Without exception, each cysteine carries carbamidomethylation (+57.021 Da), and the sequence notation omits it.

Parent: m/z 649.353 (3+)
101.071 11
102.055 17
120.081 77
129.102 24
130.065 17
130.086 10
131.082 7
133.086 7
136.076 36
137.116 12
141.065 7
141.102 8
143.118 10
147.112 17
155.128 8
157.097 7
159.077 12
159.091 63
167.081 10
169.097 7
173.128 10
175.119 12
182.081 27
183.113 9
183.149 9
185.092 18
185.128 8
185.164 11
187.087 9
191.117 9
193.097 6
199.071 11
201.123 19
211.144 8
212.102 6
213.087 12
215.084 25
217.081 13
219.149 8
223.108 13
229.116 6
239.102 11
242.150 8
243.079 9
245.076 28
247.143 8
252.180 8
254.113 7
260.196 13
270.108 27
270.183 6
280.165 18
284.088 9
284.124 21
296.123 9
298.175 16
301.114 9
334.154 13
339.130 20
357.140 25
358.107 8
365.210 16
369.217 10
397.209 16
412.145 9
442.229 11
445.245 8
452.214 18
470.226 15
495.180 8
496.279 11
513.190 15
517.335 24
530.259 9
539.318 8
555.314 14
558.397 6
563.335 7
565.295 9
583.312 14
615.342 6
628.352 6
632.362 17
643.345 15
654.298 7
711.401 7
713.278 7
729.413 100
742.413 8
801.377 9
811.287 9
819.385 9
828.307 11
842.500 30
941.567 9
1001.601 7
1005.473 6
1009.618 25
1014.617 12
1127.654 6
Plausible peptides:
1. ASESPSIFWVLPDGSILK: 99%
Molecular formula: C91H140N20O27
Theoretical neutral mass: 1945.0197 Da
Protein match: Matrix-remodeling-associated protein 5 (MXRA5, Q9NR99)
Residues whose order the peaks leave open: A1-S2, E3-F8, G14-I16
Peak labels:
- 102.055: E immonium
- 120.081: F immonium
- 129.102: y(1)-H2O
- 130.086: y(1)-NH3
- 131.082: a(2)
- 141.065: b(2)-H2O
- 147.112: y(1)
- 159.077: b(2)
- 159.091: W immonium
- 260.196: y(2)
- 270.108: b(3)-H2O
- 280.165: internal PSI-H2O
- 298.175: internal PSI
- 357.140: b(4)-H2O
- 365.210: y(7)++
- 445.245: internal PSIF
- 470.226: internal PDGSI
- 517.335: y(5)
- 555.314: y(10)-H2O++
- 583.312: internal PDGSIL
- 615.342: y(6)-NH3
- 632.362: y(6)
- 643.345: prec-H2O+++
- 654.298: b(7)-H2O
- 711.401: y(7)-H2O
- 729.413: y(7)
- 801.377: b(8)-H2O
- 819.385: b(8)
- 842.500: y(8)
- 941.567: y(9)
- 1005.473: b(9)
- 1127.654: y(10)

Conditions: This one is from Homo sapiens. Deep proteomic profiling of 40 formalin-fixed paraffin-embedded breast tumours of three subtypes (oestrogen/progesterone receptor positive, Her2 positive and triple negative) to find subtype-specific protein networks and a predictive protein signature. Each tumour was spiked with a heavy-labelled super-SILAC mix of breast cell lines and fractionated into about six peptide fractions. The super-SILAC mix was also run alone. Recorded for this sample: material: breast tumour tissue (FFPE) spiked with super-SILAC mix. The protease used was trypsin. The experiment used HCD for fragmentation.